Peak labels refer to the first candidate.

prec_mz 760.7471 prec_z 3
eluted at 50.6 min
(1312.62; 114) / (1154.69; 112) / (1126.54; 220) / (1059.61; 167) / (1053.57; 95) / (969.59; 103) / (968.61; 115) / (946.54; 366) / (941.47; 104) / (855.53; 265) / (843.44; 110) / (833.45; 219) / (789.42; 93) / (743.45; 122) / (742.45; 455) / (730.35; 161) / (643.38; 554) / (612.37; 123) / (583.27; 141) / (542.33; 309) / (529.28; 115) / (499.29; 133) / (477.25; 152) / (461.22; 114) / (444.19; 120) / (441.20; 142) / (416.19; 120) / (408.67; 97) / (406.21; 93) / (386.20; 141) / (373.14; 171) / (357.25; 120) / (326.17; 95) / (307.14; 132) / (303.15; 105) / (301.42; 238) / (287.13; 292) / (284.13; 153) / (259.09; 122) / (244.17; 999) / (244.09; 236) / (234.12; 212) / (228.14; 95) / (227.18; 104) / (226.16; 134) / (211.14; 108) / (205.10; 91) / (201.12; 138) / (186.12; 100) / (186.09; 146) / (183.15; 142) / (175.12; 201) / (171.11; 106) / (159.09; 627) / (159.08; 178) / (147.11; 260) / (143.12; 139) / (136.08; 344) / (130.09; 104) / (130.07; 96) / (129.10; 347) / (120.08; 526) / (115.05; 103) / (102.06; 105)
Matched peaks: y1 at 147.11, y2 at 244.17, y3 at 357.25, y5 at 542.33, y6 at 643.38, y7 at 742.45, y8 at 855.53, y9 at 968.61, y10 at 1154.69, b2 at 115.05, b3 at 244.09, b4 at 373.14, b6 at 583.27, b11 at 1126.54, b12 at 1312.62, y1-H2O at 129.10, y1-NH3 at 130.09, y2-H2O at 226.16, int. GL-CO at 143.12, int. TG at 159.08, int. GL at 171.11, int. PL-CO at 183.15, int. GQ at 186.09, int. VT at 201.12, int. PL at 211.14, int. LL at 227.18, int. EE at 259.09, int. PEG at 284.13, int. TGQ at 287.13, int. VTGQ at 386.20, imm. E at 102.06, imm. F at 120.08, imm. W at 159.09
Peptide call: GGEEPLPEGLFWLLVTGQIPK (prob. 0.99)
Chemical formula: C108H166N24O30
Precursor mass error: -0.3 ppm
Intensity explained: 64%
Bonds covered: 13 of 20
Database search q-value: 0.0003
Species: Equus caballus
Observed mass: 2279.219 Da
Stretches of unproven order: P5-L6, P7-F11, G17-Q18

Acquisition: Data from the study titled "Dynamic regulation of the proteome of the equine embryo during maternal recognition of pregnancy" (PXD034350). Organism of origin: Equus caballus. Conditions of this sample: material: embryo (conceptus). Proteins were digested with trypsin. Acquisition: HCD on Q Exactive HF.